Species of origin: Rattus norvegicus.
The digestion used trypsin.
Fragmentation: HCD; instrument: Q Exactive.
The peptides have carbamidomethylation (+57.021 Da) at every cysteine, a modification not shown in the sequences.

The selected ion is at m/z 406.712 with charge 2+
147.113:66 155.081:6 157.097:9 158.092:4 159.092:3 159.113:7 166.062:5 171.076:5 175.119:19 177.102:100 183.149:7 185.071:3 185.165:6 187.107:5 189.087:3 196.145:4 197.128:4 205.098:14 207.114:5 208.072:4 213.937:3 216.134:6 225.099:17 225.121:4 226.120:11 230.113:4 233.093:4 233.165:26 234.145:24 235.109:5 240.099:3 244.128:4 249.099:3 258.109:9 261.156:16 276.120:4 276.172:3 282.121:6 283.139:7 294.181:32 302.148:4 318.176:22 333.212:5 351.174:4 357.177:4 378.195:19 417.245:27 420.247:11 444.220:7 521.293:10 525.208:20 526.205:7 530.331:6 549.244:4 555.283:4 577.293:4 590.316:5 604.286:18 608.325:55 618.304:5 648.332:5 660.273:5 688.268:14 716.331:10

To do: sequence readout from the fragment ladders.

Neutral mass 811.409 Da (precursor m/z 406.712, 2+).

Beginning at water plus a proton (19.018), read the y ions from the C-terminus:
y1 147.113: +128.095 = K
y2 234.145: +87.032 = S
y3 333.212: +99.067 = V
y4 420.247: +87.035 = S
y5 521.293: +101.046 = T
y6 608.325: +87.032 = S
Intact peptide (MH+) less the final y ion: 204.09 = tentatively F + G, order unknown

Together the steps give {204.09}STSVSK, with each open stretch written as its mass.

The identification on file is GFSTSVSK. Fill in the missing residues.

The gap of 204.09 is GF, calculated 204.090.
Calculated mass 811.408 Da; observed 811.409 Da.

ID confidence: very strong, 99%
Annotation: 147.113 = y1 | 234.145 = y2 | 333.212 = y3 | 420.247 = y4 | 521.293 = y5 | 608.325 = y6 | 378.195 = y7++ | 205.098 = b2 | 216.134 = y2-H2O | 590.316 = y6-H2O | 177.102 = a2 | 159.113 = internal SV-CO | 171.076 = internal ST-H2O | 187.107 = internal SV | 189.087 = internal ST | 207.114 = internal FS-CO | 235.109 = internal FS | 258.109 = internal STS-H2O | 276.120 = internal STS
Likely also present: SHGQDYLVGNK, charge 3, m/z 406.54; its peaks: 225.099 = b2 | 261.156 = y2 | 282.121 = b3 | 318.176 = y3 | 417.245 = y4 | 525.208 = b5 | 530.331 = y5 | 688.268 = b6